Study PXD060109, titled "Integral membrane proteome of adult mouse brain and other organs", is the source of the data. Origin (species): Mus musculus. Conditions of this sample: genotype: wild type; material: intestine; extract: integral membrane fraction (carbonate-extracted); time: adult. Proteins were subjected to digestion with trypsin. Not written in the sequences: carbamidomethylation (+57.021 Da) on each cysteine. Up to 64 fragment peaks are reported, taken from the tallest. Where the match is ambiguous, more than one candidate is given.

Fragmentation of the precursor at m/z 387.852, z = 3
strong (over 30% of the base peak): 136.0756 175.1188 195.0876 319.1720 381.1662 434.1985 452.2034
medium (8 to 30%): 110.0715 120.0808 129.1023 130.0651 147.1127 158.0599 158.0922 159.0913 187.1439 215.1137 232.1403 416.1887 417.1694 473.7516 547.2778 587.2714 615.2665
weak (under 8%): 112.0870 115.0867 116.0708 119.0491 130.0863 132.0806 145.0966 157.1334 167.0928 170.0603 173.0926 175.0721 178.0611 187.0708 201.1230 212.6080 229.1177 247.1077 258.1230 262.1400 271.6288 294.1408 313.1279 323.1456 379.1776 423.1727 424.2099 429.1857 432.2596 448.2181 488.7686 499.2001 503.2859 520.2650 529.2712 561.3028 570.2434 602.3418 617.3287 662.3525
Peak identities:
* 175.1188 = y1
* 232.1403 = y2
* 319.1720 = y3
* 434.1985 = y4
* 547.2778 = y5
* 195.0876 = b2
* 381.1662 = b3
* 452.2034 = b4
* 615.2665 = b5
* 158.0922 = y1-NH3
* 215.1137 = y2-NH3
* 416.1887 = y4-H2O
* 417.1694 = y4-NH3
* 529.2712 = y5-H2O
* 167.0928 = a2
* 424.2099 = a4
* 587.2714 = a5
* 201.1230 = int ID-CO
* 229.1177 = int ID
* 258.1230 = int WA
* 110.0715 = immonium H
* 112.0870 = immonium R-NH3
* 136.0756 = immonium Y
* 159.0913 = immonium W
Putative IDs:
#1 GHWAYIDSGR (confidence 0.99)
Modifications: none; Cleavages seen: 8 of 9; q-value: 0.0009; Protein: Butyrophilin-like 6 (Btnl6, A2CG22); Protein's organism: Mus musculus; Observed mass: 1160.534 Da